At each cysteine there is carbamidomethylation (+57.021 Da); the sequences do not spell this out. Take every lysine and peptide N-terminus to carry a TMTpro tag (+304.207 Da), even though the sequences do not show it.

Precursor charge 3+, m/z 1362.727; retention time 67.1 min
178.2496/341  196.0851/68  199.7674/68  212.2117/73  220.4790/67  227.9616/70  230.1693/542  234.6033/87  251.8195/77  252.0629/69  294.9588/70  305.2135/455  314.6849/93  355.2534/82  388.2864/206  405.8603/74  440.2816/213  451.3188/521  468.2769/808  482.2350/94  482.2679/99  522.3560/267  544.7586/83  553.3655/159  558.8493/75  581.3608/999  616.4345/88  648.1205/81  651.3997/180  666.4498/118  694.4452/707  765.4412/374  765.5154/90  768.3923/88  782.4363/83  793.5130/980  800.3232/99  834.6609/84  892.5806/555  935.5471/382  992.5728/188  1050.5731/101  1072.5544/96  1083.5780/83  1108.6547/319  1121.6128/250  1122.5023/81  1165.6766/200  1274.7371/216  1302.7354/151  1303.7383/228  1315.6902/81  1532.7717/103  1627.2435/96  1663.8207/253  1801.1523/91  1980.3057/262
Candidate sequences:
  YLIVVTDGHPLEGYKEPCGGLEDAVNEAK (prob. 0.99)
Modifications: only the fixed ones
Elemental formula: C164[13C]21H292N38[15N]6O56S
Intensity explained: 69%
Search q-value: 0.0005
From protein: Collagen alpha-1(VI) chain (COL6A1, P12109)
Position in protein: 152-180
Organism: Homo sapiens
Residues whose order the peaks leave open: T6-D7, P10-E16, P17-E22, A24-V25
Labelled peaks:
| m/z | ion |
|---|---|
| 305.2135 | tag ion |
| 440.2816 | a1 |
| 451.3188 | y1 |
| 468.2769 | b1 |
| 522.3560 | y2 |
| 553.3655 | a2 |
| 581.3608 | b2 |
| 651.3997 | y3 |
| 666.4498 | a3 |
| 694.4452 | b3 |
| 765.4412 | y4 |
| 765.5154 | a4 |
| 782.4363 | EGYK internal |
| 793.5130 | b4 |
| 892.5806 | b5 |
| 935.5471 | y6 |
| 992.5728 | PLEGYK internal |
| 1050.5731 | y7 |
| 1108.6547 | b7 |
| 1165.6766 | b8 |
| 1274.7371 | a9 |
| 1302.7354 | b9 |
| 1303.7383 | b9 M+1 |
| 1663.8207 | y13 |

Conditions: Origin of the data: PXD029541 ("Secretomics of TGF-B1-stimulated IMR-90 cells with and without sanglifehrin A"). Sampled organism(s): Homo sapiens. Recorded for this sample: strain: IMR-90; material: lung fibroblast culture supernatant (secretome); method: TMT multiplexed, Orbitrap Fusion Lumos; extract: tryptic peptides. Digest: trypsin.